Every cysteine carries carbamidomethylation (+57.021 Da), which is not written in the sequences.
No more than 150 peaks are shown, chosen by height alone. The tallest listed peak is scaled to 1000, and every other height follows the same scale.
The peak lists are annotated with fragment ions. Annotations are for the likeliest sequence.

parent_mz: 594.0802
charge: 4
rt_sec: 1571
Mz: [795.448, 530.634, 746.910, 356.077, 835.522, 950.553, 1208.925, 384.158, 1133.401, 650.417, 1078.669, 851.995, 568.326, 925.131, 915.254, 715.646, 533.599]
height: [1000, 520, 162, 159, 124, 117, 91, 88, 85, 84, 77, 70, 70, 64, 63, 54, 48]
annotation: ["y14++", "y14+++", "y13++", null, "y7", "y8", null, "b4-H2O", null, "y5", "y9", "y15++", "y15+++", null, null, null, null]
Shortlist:
* EGQSIGVIPEGIDKN(+0.98)GKPHKLR - 0.85
Mods: deamidation on N15

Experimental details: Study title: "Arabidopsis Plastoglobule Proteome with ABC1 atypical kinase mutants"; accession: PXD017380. The sample was prepared from Arabidopsis thaliana. The study asks how loss of ABC1 atypical kinases changes the protein composition of chloroplast plastoglobules and thylakoids in Arabidopsis. Wild type and null mutants abc1k1, abc1k3 and abc1k6 were grown on soil, and plastoglobule and thylakoid proteins were separated on two gels (biological replicates). Each lane was cut into gel slices and analysed by label-free LC-MS/MS. Sample details: strain: Col-0; time: 2.5 weeks growth; medium: soil, 16 hour photoperiod. The digestion used trypsin. Spectra were acquired on Q Exactive.